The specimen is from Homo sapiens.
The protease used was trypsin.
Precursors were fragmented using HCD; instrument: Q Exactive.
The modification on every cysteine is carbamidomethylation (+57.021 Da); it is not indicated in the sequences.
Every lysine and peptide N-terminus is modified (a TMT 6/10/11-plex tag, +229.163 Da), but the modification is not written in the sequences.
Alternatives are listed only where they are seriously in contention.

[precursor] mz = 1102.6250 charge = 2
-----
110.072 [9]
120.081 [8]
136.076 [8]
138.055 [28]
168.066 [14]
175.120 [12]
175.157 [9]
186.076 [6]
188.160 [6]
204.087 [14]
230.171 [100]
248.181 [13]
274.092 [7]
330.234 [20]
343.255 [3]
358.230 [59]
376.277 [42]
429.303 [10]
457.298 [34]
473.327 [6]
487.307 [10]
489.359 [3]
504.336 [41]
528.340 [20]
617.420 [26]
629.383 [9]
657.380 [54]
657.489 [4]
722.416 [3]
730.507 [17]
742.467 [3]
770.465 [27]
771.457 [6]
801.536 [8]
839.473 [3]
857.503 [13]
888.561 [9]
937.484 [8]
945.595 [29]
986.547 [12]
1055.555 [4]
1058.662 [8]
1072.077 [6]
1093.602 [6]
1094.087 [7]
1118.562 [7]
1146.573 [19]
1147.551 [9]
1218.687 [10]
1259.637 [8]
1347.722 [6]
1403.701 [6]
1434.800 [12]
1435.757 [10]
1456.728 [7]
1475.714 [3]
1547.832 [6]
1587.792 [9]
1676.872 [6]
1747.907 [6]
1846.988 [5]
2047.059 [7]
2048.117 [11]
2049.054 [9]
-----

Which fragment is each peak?
376.277 is y1 +K; 504.336 is y2 +Q; 617.420 is y3 +I; 730.507 is y4 +L; 801.536 is y5 +A; 888.561 is y6 +S; 945.595 is y7 +G; 1058.662 is y8 +I; 1218.687 is y9 +C; 1434.800 is y11 +SE; 1846.988 is y15; 358.230 is b1 +Q; 457.298 is b2 +V; 528.340 is b3 +A; 657.380 is b4 +E; 770.465 is b5 +L; 857.503 is b6 +S; 986.547 is b7 +E; 1146.573 is b8 +C; 1259.637 is b9 +I; 1403.701 is b11 +GS; 487.307 is y2-NH3; 839.473 is b6-H2O; 1456.728 is b12-H2O; 330.234 is a1; 429.303 is a2; 629.383 is a4; 742.467 is a5; 1093.602 is p-H2O(2+); 1094.087 is p-NH3(2+); 230.171 is whole tag

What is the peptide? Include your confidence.
QVAELSECIGSALIQK - firm, 99%

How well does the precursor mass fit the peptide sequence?
Error +3.0 ppm vs. calculated m/z 1102.6217.